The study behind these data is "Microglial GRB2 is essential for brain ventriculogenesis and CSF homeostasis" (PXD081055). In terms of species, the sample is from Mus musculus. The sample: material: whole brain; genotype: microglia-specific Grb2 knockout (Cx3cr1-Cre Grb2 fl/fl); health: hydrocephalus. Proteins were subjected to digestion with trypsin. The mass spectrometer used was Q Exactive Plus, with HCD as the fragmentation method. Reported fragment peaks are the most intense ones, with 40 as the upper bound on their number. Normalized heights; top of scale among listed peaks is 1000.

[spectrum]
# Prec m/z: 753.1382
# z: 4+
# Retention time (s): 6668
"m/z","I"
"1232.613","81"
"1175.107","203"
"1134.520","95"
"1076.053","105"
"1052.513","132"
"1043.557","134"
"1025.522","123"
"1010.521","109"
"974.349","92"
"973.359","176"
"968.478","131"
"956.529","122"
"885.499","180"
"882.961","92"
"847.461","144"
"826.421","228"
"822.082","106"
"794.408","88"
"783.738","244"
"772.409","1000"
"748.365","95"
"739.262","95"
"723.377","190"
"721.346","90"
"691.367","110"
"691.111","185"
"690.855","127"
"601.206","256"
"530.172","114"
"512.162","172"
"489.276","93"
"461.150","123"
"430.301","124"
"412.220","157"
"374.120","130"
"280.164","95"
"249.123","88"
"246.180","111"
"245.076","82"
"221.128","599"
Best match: TFPTVNPTTGEVIGHVAEGDRADVDLAVK with an M+1 precursor [70%]; TFPTVN[Deamidated]PTTGEVIGHVAEGDRADVDLAVK [20%]
Deamidation and a 13C precursor both add about 1 Da.
Protein: Aldehyde dehydrogenase X, mitochondrial (Aldh1b1, Q9CZS1)
Protein positions: 55-83
Species: Mus musculus
Annotated peaks (top candidate): 246.180 y2 | 430.301 y4 | 826.421 y16(2+) | 882.961 y17(2+) | 1025.522 y20(2+) | 1076.053 y21(2+) | 1175.107 y23(2+) | 783.738 y23(3+) | 690.855 y27(4+) | 249.123 b2 | 1232.613 b24(2+) | 822.082 b24(3+) | 221.128 a2 | 412.220 int PTVN | 691.111 y27(4+)+i | 691.367 y27(4+)+2i